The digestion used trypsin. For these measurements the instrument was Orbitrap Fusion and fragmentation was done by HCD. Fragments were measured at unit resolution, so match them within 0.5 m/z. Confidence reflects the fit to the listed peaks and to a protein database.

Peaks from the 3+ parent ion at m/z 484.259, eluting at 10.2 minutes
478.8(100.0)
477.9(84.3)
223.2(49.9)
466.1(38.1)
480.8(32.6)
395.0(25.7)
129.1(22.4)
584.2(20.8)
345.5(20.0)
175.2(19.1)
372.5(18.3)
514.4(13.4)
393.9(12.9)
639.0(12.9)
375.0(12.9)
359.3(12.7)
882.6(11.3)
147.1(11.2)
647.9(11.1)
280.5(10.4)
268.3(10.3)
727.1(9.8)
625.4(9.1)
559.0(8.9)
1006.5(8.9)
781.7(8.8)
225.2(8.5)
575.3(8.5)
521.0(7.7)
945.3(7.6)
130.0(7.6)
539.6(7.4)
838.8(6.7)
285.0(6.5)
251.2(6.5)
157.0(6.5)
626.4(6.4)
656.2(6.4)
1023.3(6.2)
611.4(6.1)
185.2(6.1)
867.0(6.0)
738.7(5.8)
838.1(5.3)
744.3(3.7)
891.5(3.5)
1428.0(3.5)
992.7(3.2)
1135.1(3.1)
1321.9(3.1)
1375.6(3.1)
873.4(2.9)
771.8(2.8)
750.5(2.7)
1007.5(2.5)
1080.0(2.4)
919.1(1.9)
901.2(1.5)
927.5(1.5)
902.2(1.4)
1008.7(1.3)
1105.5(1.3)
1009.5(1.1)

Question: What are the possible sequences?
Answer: KRPDKHEDNRR (99%)

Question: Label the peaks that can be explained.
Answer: y(7)²⁺ = 477.9, y(3)²⁺ = 223.2, y(9)²⁺ = 584.2, y(5)²⁺ = 345.5, y(1) = 175.2, b(10)²⁺ = 639.0, y(4)²⁺ = 280.5, b(2)-NH3 = 268.3, b(5) = 625.4, b(8) = 1006.5, b(2) = 285.0, b(7) = 891.5, b(8) isotope = 1007.5

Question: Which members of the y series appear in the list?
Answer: y1, y3, y4, y5, y7 and y9.